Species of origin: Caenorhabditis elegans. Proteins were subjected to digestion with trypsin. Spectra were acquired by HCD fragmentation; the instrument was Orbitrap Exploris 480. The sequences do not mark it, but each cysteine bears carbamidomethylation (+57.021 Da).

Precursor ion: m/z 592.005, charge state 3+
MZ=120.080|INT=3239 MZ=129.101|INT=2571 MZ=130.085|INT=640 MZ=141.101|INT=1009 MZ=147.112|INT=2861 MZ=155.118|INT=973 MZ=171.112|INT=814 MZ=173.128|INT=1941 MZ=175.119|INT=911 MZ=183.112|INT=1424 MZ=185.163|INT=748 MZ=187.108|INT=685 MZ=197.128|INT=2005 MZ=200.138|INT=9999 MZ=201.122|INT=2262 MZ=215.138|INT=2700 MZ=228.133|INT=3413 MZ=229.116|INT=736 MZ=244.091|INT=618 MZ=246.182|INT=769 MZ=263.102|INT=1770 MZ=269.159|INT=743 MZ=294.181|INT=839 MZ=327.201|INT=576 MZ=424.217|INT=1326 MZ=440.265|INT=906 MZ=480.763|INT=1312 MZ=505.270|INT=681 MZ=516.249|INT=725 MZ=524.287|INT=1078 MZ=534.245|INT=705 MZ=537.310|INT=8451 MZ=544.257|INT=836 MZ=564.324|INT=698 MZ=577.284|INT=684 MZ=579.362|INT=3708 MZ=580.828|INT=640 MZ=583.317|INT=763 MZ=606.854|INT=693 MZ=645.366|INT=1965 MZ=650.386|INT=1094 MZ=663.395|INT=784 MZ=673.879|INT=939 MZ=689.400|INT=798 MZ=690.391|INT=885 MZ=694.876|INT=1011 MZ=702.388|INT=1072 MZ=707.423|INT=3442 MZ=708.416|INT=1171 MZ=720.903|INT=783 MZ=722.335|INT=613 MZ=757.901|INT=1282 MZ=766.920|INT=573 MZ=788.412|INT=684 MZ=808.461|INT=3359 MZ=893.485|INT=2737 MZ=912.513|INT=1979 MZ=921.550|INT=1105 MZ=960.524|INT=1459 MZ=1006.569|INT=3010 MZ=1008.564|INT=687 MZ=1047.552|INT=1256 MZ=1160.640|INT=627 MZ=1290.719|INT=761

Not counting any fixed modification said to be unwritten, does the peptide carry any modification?
No reportable modification.

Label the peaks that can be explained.
y1 +K = 147.112, y2 +V = 246.182, y3++ +V = 173.128, y5 +PH = 579.362, y6 +Q = 707.423, y7 +W = 893.485, y8 +L = 1006.569, y11++ +PSV = 645.366, y12++ +G = 673.879, b2 +NI = 228.133, b3 +V = 327.201, y1-H2O = 129.101, y1-NH3 = 130.085, y6-NH3 = 690.391, b6-H2O = 564.324, a2 = 200.138, internal PSVLW = 583.317

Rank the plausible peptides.
NIVTGPSVLWQPHVVK (confidence 0.99)